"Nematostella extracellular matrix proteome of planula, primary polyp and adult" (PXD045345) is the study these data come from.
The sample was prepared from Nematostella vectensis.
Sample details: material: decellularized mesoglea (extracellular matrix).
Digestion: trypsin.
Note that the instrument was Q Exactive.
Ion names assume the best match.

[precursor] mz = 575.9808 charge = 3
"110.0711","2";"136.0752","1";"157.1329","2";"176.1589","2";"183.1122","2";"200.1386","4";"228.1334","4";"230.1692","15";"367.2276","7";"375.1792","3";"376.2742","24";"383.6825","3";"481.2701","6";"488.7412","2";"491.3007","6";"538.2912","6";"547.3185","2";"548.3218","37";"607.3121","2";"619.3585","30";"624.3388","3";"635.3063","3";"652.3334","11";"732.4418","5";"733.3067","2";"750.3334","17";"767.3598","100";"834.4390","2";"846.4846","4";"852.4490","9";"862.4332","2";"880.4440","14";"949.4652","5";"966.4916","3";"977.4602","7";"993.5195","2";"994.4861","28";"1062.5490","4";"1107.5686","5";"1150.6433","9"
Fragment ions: [(376.2742, "y1"), (491.3007, "y2"), (548.3218, "y3"), (619.3585, "y4"), (732.4418, "y5"), (846.4846, "y6"), (367.2276, "b1"), (481.2701, "b2"), (538.2912, "b3"), (652.3334, "b4"), (767.3598, "b5"), (880.4440, "b6"), (994.4861, "b7"), (1107.5686, "b8"), (635.3063, "b4-17"), (750.3334, "b5-17"), (375.1792, "b5-18(2+)"), (862.4332, "b6-18"), (977.4602, "b7-17"), (488.7412, "b7-18(2+)"), (624.3388, "a4"), (852.4490, "a6"), (966.4916, "a7"), (200.1386, "int. LN-28"), (228.1334, "int. LN"), (110.0711, "immonium H"), (230.1692, "intact tag")]
ID: (+229.16)-HNGNDLNLAGDK(+229.16) (99%)
Calculated monoisotopic mass: 1724.9211 Da; Precursor mass error: -0.3 ppm; Bonds covered: 11 of 11